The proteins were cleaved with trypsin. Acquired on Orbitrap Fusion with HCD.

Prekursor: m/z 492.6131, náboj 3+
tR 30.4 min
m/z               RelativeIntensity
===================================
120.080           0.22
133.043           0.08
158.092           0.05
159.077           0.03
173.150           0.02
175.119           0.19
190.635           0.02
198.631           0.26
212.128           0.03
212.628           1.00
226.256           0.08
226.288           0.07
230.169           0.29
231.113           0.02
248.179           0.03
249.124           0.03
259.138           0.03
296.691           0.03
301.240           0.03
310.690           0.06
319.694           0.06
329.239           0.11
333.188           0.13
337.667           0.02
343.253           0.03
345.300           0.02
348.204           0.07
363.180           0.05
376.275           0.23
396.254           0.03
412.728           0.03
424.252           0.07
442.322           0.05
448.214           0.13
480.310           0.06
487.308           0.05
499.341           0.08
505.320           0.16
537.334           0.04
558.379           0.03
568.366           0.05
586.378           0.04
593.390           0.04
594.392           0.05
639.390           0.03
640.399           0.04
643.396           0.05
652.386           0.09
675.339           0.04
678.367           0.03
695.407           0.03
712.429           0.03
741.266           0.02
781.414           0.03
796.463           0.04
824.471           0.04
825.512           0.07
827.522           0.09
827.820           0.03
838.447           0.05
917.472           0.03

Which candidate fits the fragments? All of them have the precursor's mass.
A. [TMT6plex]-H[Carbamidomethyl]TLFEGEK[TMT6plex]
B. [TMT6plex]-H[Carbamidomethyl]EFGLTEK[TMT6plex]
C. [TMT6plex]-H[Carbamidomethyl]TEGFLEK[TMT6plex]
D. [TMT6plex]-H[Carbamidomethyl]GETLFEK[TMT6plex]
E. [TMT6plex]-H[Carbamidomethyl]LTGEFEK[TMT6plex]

E, that is, [TMT6plex]-H[Carbamidomethyl]LTGEFEK[TMT6plex].

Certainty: very likely
What each peak is:
120.080 immonium F
159.077 internal TG
212.628 b1++
230.169 intact tag
310.690 b3-H2O++
319.694 b3++
348.204 b4++
376.275 y1
396.254 a1
412.728 b5++
424.252 b1
487.308 y2-H2O
505.320 y2
537.334 b2
652.386 y3
695.407 b4
838.447 y5